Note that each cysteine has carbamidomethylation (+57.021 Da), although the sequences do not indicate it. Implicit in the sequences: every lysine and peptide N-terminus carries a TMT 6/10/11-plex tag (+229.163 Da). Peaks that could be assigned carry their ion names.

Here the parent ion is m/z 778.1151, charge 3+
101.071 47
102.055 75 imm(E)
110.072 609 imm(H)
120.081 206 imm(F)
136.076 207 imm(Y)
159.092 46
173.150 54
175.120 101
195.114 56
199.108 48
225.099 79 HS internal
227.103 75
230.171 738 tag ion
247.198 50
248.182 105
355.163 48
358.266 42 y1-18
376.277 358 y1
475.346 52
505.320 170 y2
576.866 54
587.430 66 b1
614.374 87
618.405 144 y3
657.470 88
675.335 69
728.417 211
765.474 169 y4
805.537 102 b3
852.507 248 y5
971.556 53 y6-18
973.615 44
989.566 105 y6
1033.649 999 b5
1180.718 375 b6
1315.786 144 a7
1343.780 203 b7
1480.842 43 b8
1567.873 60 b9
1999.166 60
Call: KAFLDFYHSFLEK (confidence 99%)
Mods: only the fixed ones | Molecular formula: C105[13C]12H173N20[15N]3O26 | Calculated mass: 2331.3236 Da | Precursor error: -0.0 ppm | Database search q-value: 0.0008 | From protein: Rho guanine nucleotide exchange factor 1 (ARHGEF1, Q92888) | Position in protein: 94-106 | Species: Homo sapiens

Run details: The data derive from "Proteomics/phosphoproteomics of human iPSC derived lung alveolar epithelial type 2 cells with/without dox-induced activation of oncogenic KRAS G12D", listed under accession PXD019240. The sample under study is from Homo sapiens. Digestion was done with trypsin. The instrument used was Q Exactive HF-X. Fragment m/z values are singly charged equivalents where a charge could be assigned, and as recorded otherwise.